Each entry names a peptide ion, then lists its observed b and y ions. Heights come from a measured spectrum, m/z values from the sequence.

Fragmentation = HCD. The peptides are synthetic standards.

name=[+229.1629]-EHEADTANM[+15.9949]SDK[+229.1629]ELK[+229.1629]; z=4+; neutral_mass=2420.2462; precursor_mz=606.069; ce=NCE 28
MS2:
{248.639, 7} (b2^2+)
{313.161, 33} (b3^2+)
{348.679, 33} (b4^2+)
{376.276, 19} (y1)
{406.193, 63} (b5^2+)
{442.256, 7} (y7^3+)
{456.717, 48} (b6^2+)
{480.271, 19} (y8^3+)
{488.334, 22} (y4^2+)
{489.360, 15} (y2)
{492.235, 37} (b7^2+)
{496.272, 15} (b2)
{503.950, 4} (y9^3+)
{537.632, 7} (y10^3+)
{545.847, 26} (y5^2+)
{549.257, 44} (b8^2+)
{589.363, 100} (y6^2+)
{601.958, 7} (b12^3+)
{618.402, 11} (y3)
{622.774, 30} (b9^2+)
{625.314, 7} (b3)
{644.972, 7} (b13^3+)
{662.881, 44} (y7^2+)
{666.290, 4} (b10^2+)
{696.351, 7} (b4)
{719.902, 89} (y8^2+)
{755.421, 30} (y9^2+)
{805.945, 19} (y10^2+)
{811.378, 11} (b5)
{863.458, 15} (y11^2+)
{898.977, 7} (y12^2+)
{912.426, 7} (b6)
{983.463, 11} (b7)

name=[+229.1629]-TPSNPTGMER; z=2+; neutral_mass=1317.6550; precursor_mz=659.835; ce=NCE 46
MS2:
{175.119, 100} (y1)
{304.162, 10} (y2)
{331.218, 64} (b1)
{435.202, 4} (y3)
{492.223, 18} (y4)
{515.303, 15} (b3)
{593.271, 5} (y5)
{629.346, 50} (b4)
{690.324, 32} (y6)
{804.367, 7} (y7)
{827.446, 4} (b6)
{884.468, 8} (b7)
{891.399, 13} (y8)
{988.452, 40} (y9)

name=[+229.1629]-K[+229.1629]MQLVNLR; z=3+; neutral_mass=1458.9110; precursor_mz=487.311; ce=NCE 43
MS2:
{175.119, 76} (y1)
{288.203, 9} (y2)
{294.218, 14} (b1^2+)
{359.738, 18} (b2^2+)
{402.246, 12} (y3)
{423.767, 100} (b3^2+)
{480.309, 63} (b4^2+)
{501.314, 14} (y4)
{529.843, 27} (b5^2+)
{586.865, 33} (b6^2+)
{614.398, 14} (y5)
{643.407, 6} (b7^2+)
{718.469, 3} (b2)
{742.457, 7} (y6)
{846.527, 5} (b3)
{873.497, 15} (y7)

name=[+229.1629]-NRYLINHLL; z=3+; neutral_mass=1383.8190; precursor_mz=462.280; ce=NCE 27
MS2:
{132.102, 1} (y1)
{245.186, 7} (y2)
{250.661, 1} (b2^2+)
{445.276, 2} (b5^2+)
{502.298, 44} (b6^2+)
{570.827, 100} (b7^2+)
{627.369, 3} (b8^2+)
{1003.589, 4} (b6)

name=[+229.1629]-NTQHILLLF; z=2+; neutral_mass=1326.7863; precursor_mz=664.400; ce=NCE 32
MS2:
{279.170, 4} (y2)
{355.693, 66} (b4^2+)
{412.235, 81} (b5^2+)
{468.777, 100} (b6^2+)
{525.319, 44} (b7^2+)
{573.319, 16} (b3)
{581.861, 4} (b8^2+)
{710.378, 26} (b4)
{823.462, 8} (b5)
{936.546, 6} (b6)
{1049.630, 2} (b7)

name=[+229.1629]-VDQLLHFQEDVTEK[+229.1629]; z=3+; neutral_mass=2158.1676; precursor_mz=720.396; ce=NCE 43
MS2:
{329.239, 14} (b1)
{376.276, 48} (y1)
{444.266, 55} (b2)
{468.279, 24} (b6^2+)
{505.318, 22} (y2)
{541.813, 4} (b7^2+)
{572.324, 96} (b3)
{605.843, 3} (b8^2+)
{606.366, 36} (y3)
{670.364, 1} (b9^2+)
{685.408, 100} (b4)
{705.434, 18} (y4)
{727.878, 4} (b10^2+)
{798.492, 80} (b5)
{820.461, 13} (y5)
{935.551, 5} (b6)
{949.504, 10} (y6)
{1077.562, 6} (y7)
{1224.631, 4} (y8)
{1361.690, 1} (y9)

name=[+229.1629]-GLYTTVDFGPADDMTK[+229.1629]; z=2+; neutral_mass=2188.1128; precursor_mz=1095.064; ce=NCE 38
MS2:
{287.192, 52} (b1)
{376.276, 68} (y1)
{400.276, 85} (b2)
{477.323, 30} (y2)
{563.339, 75} (b3)
{608.364, 69} (y3)
{664.387, 49} (b4)
{723.391, 60} (y4)
{765.434, 54} (b5)
{838.418, 19} (y5)
{864.503, 28} (b6)
{979.530, 100} (b7)
{1006.508, 44} (y7)
{1063.529, 38} (y8)
{1210.598, 35} (y9)
{1325.625, 19} (y10)

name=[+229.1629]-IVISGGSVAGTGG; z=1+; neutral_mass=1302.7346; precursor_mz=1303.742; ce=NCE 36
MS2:
{343.254, 85} (b1)
{442.323, 100} (b2)
{555.407, 39} (b3)
{642.439, 18} (b4)
{699.460, 8} (b5)
{756.482, 15} (b6)
{843.514, 29} (b7)
{942.582, 8} (b8)
{1013.619, 6} (b9)
{1070.641, 3} (b10)

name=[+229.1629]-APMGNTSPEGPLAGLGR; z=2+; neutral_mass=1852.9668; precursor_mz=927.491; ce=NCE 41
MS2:
{175.119, 22} (y1)
{232.140, 8} (y2)
{301.207, 100} (b1)
{345.224, 5} (y3)
{398.260, 10} (b2)
{402.246, 16} (y4)
{473.283, 15} (y5)
{529.301, 15} (b3)
{586.322, 9} (b4)
{683.420, 14} (y7)
{700.365, 15} (b5)
{740.441, 83} (y8)
{801.413, 11} (b6)
{869.484, 5} (y9)
{888.445, 21} (b7)
{966.537, 38} (y10)
{1053.569, 16} (y11)
{1114.540, 6} (b9)
{1154.616, 6} (y12)
{1171.562, 7} (b10)
{1268.659, 3} (y13)
{1325.681, 7} (y14)
{1456.721, 3} (y15)
{1553.774, 14} (y16)

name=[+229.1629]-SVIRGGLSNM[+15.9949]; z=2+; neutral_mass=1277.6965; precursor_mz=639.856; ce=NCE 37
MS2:
{166.053, 26} (y1)
{280.096, 9} (y2)
{317.202, 28} (b1)
{367.128, 5} (y3)
{400.253, 9} (b6^2+)
{416.271, 34} (b2)
{456.795, 9} (b7^2+)
{500.311, 31} (b8^2+)
{529.355, 45} (b3)
{557.333, 100} (b9^2+)
{685.456, 5} (b4)
{912.583, 9} (b7)
{999.615, 14} (b8)
{1113.658, 5} (b9)

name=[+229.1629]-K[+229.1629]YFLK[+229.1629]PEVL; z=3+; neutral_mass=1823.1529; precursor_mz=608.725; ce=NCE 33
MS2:
{132.102, 4} (y1)
{231.170, 10} (y2)
{294.218, 29} (b1^2+)
{375.749, 25} (b2^2+)
{449.284, 46} (b3^2+)
{457.266, 33} (y4)
{505.826, 33} (b4^2+)
{587.428, 4} (b1)
{684.455, 100} (b5^2+)
{797.502, 15} (b7^2+)
{814.524, 19} (y5)
{847.036, 4} (b8^2+)
{927.608, 12} (y6)
{1010.644, 4} (b4)
{1074.676, 6} (y7)
{1237.739, 4} (y8)

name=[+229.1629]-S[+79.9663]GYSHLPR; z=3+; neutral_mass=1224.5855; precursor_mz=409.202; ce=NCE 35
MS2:
{175.119, 65} (y1)
{261.661, 43} (y4^2+)
{272.172, 100} (y2)
{305.177, 14} (y5^2+)
{385.256, 97} (y3)
{397.169, 3} (b1)
{421.176, 7} (b5^2+)
{454.190, 3} (b2)
{522.315, 37} (y4)
{609.347, 17} (y5)
{704.285, 3} (b4)

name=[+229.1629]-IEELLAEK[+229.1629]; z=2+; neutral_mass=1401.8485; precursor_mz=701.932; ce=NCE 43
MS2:
{343.254, 99} (b1)
{345.223, 22} (y4^2+)
{376.276, 91} (y1)
{472.297, 79} (b2)
{505.318, 34} (y2)
{576.355, 47} (y3)
{601.339, 100} (b3)
{689.440, 21} (y4)
{714.424, 49} (b4)
{802.524, 7} (y5)
{827.508, 16} (b5)
{898.545, 8} (b6)
{931.566, 2} (y6)
{1027.587, 3} (b7)
{1060.609, 3} (y7)